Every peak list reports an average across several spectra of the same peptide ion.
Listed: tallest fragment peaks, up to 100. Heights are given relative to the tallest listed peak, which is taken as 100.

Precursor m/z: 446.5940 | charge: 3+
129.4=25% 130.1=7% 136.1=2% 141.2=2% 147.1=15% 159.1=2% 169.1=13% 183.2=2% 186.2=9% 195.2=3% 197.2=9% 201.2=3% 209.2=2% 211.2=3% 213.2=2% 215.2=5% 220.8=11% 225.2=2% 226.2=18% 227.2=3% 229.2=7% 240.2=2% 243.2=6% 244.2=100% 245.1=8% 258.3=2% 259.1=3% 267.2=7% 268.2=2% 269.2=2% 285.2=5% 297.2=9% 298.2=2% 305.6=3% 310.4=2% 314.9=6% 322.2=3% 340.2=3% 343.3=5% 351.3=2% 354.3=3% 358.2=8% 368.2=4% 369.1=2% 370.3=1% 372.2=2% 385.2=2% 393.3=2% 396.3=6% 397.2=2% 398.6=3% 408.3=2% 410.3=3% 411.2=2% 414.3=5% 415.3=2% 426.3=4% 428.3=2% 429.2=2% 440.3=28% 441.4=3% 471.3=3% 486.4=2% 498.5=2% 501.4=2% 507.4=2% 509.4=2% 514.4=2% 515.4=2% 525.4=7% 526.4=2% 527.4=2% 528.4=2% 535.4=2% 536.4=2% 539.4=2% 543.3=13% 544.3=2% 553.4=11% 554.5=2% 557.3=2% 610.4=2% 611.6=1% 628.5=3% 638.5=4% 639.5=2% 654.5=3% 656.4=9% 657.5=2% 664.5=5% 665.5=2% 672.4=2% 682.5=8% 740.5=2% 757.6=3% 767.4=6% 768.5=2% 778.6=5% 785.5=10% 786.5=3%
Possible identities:
1. GKVEEIELPVPK | 99%
Modified residues: none
Formula: C61H104N14O19
Share of listed intensity explained: 55%
Bonds covered: 10 of 11
Order not fixed by the main ion series: G1-K2
Matched peaks:
y1-NH3	130.1
y1	147.1
b2-NH3	169.1
b2	186.2
y4^2	220.8
y2-H2O	226.2
y2	244.2
b3-H2O	267.2
b3	285.2
y3	343.3
b4-H2O	396.3
b4	414.3
b4 isotope	415.3
y4	440.3
y4 isotope	441.4
y9^2	527.4
b5	543.3
b5 isotope	544.3
y5	553.4
y5 isotope	554.5
b6	656.4
b6 isotope	657.5
y6	682.5
b7	785.5
b7 isotope	786.5

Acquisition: Organism: Zea mays. The data were collected using HCD fragmentation. Fragment masses are of low resolution, good to about 0.5 m/z.